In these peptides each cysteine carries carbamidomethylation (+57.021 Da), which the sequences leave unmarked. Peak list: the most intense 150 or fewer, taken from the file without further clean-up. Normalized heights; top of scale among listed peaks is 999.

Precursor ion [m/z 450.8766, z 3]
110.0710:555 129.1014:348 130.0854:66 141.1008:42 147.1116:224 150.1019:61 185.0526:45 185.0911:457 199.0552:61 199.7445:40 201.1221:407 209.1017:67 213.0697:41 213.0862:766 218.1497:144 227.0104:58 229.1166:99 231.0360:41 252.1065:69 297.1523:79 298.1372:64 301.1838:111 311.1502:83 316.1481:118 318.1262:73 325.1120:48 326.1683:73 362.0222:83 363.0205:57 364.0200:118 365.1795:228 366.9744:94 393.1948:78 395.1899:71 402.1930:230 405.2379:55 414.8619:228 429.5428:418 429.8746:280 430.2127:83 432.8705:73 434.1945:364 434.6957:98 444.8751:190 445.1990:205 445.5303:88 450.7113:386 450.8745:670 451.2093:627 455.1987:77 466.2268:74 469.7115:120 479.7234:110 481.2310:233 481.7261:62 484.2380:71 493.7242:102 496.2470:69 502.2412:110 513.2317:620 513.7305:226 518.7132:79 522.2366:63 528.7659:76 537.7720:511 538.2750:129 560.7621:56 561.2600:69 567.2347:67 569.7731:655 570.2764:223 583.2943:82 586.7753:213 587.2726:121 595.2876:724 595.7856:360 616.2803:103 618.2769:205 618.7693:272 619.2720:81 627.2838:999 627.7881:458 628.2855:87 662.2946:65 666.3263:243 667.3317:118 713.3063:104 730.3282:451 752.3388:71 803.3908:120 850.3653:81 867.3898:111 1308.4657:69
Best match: PDLSAHNNHM(ox)AK (confidence 0.99)
Elemental formula: C55H87N19O19S; Theoretical neutral mass: 1349.6146 Da; Precursor mass error: -4.9 ppm; Matched intensity: 84%; Protein: Creatine kinase B-type (CKB, P12277); Species: Homo sapiens; Observed mass: 1349.608 Da; Stretches of unproven order: none
Peak labels:
627.2838,y(11)++
213.0862,b(2)
595.2876,y(11)-CH4SO++
450.8745,precursor+++
569.7731,y(10)++
451.2093,precursor+++ M+1
513.2317,y(9)++
110.0710,Imm-H
537.7720,y(10)-CH4SO++
627.7881,y(11)++ M+1
185.0911,a(2)
730.3282,y(6)
429.5428,precursor-CH4SO+++
201.1221,y(2)-NH3
434.1945,y(7)++
595.7856,y(11)-CH4SO++ M+1
129.1014,y(1)-H2O
429.8746,precursor-CH4SO+++ M+1
618.7693,y(11)-NH3++
666.3263,y(6)-CH4SO
481.2310,y(9)-CH4SO++
402.1930,y(7)-CH4SO++
365.1795,y(3)
513.7305,y(9)++ M+1
147.1116,y(1)
570.2764,y(10)++ M+1
445.1990,precursor-NH3+++
618.2769,y(11)-H2O++
444.8751,precursor-H2O+++
218.1497,y(2)
538.2750,y(10)-CH4SO++ M+1
469.7115,y(8)++
803.3908,y(7)-CH4SO
316.1481,internal DLS
667.3317,y(6)-CH4SO M+1
301.1838,y(3)-CH4SO
867.3898,y(7)
502.2412,y(4)
713.3063,y(6)-NH3
616.2803,y(5)
493.7242,b(9)++
229.1166,internal DL
434.6957,y(7)++ M+1
445.5303,precursor-NH3+++ M+1
628.2855,y(11)++ M+2
311.1502,b(6)++
430.2127,precursor-CH4SO+++ M+2
850.3653,y(7)-NH3
619.2720,y(11)-NH3++ M+1
466.2268,b(5)-H2O
326.1683,b(3)
395.1899,b(4)-H2O
484.2380,b(5)
252.1065,internal HN
561.2600,y(10)-NH3++
209.1017,internal AH
567.2347,b(10)++
130.0854,y(1)-NH3
298.1372,internal DLS-H2O
560.7621,y(10)-H2O++

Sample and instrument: The sample was taken from Homo sapiens. Fragmented using HCD.